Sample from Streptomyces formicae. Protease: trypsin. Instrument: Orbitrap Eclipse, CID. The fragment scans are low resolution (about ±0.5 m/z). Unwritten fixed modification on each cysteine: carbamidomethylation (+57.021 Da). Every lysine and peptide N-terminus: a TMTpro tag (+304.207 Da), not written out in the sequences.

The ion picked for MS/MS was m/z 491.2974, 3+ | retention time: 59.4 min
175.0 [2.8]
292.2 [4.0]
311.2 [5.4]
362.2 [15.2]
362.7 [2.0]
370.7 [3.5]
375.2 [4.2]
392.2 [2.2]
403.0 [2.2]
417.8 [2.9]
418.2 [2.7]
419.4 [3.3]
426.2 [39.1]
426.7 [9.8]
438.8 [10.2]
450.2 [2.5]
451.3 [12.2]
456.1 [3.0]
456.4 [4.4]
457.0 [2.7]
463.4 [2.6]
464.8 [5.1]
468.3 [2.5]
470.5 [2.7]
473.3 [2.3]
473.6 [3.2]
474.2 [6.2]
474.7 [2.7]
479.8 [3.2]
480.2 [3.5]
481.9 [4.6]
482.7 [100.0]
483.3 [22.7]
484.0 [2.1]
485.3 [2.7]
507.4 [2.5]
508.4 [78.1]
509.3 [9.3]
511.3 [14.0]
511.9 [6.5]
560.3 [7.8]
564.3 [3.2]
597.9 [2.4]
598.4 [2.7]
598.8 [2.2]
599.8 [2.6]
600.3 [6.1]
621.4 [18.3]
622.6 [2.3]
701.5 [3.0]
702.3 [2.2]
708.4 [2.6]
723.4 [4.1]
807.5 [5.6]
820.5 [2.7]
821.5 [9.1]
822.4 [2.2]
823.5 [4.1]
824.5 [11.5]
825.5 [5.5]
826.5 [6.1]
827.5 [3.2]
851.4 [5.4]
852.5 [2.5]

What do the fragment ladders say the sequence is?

Neutral mass 1470.870 Da (precursor m/z 491.2974, 3+).

y series, C-terminal end first, starting from the mass of water plus a proton (19.018):
y1 451.3: +432.3 = K(+304.21)
y2 508.4: +57.1 = G
y3 621.4: +113.0 = L/I
Difference between MH+ and the last y ion: 850.5 = a gap consistent with K(+304.21) + N, after taking off the terminal +304.21

b-ion ladder, read starting at the N-terminus, from a single proton (1.007):
b1 392.2: +391.2 = S with the terminal +304.21
b3 560.3: +168.1 = a gap consistent with A + P
b4 723.4: +163.1 = Y
b5 851.4: +128.0 = Q
Delta mass, final b ion to full peptide (MH+ minus water): 602.5 = unidentified residues

From these steps alone: S[gap 168.1]YQLGK. Leu and Ile weigh the same, so both are written L.

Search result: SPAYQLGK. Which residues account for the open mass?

PA weighs 168.090, for the gap of 168.1.
Peptide mass: 1470.869 Da (calculated).

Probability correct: 0.99
Peak annotations: 451.3 (y1) | 508.4 (y2) | 621.4 (y3) | 375.2 (y4^2) | 392.2 (b1) | 560.3 (b3) | 723.4 (b4) | 362.2 (b4^2) | 851.4 (b5) | 426.2 (b5^2) | 482.7 (b6^2) | 511.3 (b7^2) | 509.3 (y2 M+1) | 622.6 (y3 M+1) | 852.5 (b5 M+1)